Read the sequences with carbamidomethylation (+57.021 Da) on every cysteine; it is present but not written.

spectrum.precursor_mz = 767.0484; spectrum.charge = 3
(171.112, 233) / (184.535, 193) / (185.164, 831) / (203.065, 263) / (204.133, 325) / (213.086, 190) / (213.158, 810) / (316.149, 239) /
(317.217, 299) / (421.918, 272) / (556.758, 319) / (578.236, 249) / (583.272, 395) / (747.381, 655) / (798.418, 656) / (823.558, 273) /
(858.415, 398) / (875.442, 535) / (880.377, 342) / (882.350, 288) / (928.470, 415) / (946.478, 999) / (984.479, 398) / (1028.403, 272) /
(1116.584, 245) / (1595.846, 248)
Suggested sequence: VIIYDDEYTAAVAQAETELGK
Estimated confidence: strong, 90%
Mods: none
Molecular formula: C102H159N23O37
Calculated monoisotopic mass: 2298.1267 Da
Precursor mass error: -1.5 ppm
Share of listed intensity explained: 56%
Precursor neutral mass: 2298.123 Da
Residues whose order the peaks leave open: V1-I2, I3-A10, A11-V12, A15-E18, G20-K21
Fragment matches: y2 (204.133), y3 (317.217), y7 (747.381), y8 (875.442), y9 (946.478), y11 (1116.584), b2 (213.158), y8-NH3 (858.415), y9-H2O (928.470), a2 (185.164), internal AV (171.112)

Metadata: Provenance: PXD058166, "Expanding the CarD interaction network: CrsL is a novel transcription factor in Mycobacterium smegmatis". Organism of origin: Mycolicibacterium smegmatis. Sample conditions: material: cells; genotype: ApeB-FLAG; treatment: anhydrotetracycline induction; dose: 10 ng/mL anhydrotetracycline; time: stationary phase (24 h); medium: Middlebrook 7H9 with 0.2% glycerol and 0.05% Tween 80; extract: anti-FLAG immunoprecipitation eluate. The protease used was trypsin. The measurements used Orbitrap Fusion Lumos as the mass spectrometer and HCD for fragmentation.